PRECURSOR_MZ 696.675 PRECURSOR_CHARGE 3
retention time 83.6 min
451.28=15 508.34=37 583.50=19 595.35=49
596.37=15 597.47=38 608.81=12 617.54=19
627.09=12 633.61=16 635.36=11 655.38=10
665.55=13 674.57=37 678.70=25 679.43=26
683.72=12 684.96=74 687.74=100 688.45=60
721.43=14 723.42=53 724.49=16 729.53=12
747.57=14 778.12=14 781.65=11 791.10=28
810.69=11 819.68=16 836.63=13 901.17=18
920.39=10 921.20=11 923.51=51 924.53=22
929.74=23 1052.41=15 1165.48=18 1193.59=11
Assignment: TETTTTSTGDGISLQSGYLR
P(correct): 99%
Formula: C86H142N24O36 | Monoisotopic mass: 2087.0019 Da | Bonds covered: 12 of 19 | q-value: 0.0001 | Observed mass: 2087.003 Da | Order not shown by the fragments: T1-E2, S7-T8, G9-G11, L19-R20
Peak annotations: 451.28 is y3, 508.34 is y4, 595.35 is y5, 723.42 is y6, 836.63 is y7, 923.51 is y8, 633.61 is y12²⁺, 778.12 is y15²⁺, 929.74 is y18²⁺, 635.36 is b6, 1052.41 is b11, 1165.48 is b12, 583.50 is b12²⁺, 627.09 is b13²⁺, 747.57 is b15²⁺, 791.10 is b16²⁺, 901.17 is b18²⁺, 674.57 is b14-H2O²⁺, 683.72 is b14²⁺ or y13²⁺, 819.68 is b17²⁺ or y16-H2O²⁺, 596.37 is y5 13C, 724.49 is y6 13C, 924.53 is y8 13C

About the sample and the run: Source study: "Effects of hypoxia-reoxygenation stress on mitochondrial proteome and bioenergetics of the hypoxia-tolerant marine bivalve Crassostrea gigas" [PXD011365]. Species of origin: Magallana gigas. Experimental condition: material: gill mitochondria; extract: phosphoprotein-enriched mitochondrial proteins. Proteolysis: trypsin. Fragmentation: CID. Fragment tolerance: 0.5 m/z.